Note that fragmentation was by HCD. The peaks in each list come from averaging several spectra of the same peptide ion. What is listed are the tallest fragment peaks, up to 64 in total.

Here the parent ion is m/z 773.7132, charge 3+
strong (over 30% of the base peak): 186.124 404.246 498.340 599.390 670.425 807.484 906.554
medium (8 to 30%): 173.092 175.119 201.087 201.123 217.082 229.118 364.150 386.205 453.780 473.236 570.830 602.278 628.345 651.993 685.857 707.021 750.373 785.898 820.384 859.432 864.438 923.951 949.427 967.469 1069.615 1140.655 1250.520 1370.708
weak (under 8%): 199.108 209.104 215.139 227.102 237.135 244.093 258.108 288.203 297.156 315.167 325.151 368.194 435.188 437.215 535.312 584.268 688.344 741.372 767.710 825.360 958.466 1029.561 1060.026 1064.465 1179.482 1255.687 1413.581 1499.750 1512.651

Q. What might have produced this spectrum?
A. AEGKSEFAEN(+0.98)DAYVHATPLIR
Conf.: 0.99
Alternative assignments: n/a

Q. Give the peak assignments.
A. 175.119 y(1), 288.203 y(2), 498.340 y(4), 599.390 y(5), 670.425 y(6), 807.484 y(7), 404.246 y(7)^2+, 906.554 y(8), 453.780 y(8)^2+, 1069.615 y(9), 535.312 y(9)^2+, 1140.655 y(10), 570.830 y(10)^2+, 1255.687 y(11), 628.345 y(11)^2+, 1370.708 y(12), 685.857 y(12)^2+, 1499.750 y(13), 750.373 y(13)^2+, 785.898 y(14)^2+, 859.432 y(15)^2+, 923.951 y(16)^2+, 967.469 y(17)^2+, 1060.026 y(19)^2+, 707.021 y(19)^3+, 201.087 b(2), 258.108 b(3), 386.205 b(4), 473.236 b(5), 602.278 b(6), 820.384 b(8), 949.427 b(9), 1179.482 b(11), 1250.520 b(12), 1413.581 b(13), 1512.651 b(14), 825.360 b(15)^2+, 741.372 y(13)-18^2+, 958.466 y(17)-18^2+, 368.194 b(4)-18, 584.268 b(6)-18, 173.092 a(2), 767.710 p-18^3+, 186.124 int(GK), 199.108 int(TP), 209.104 int(HA), 217.082 int(SE), 237.135 int(VH), 297.156 int(EGK-18), 315.167 int(EGK), 364.150 int(SEF), 435.188 int(SEFA)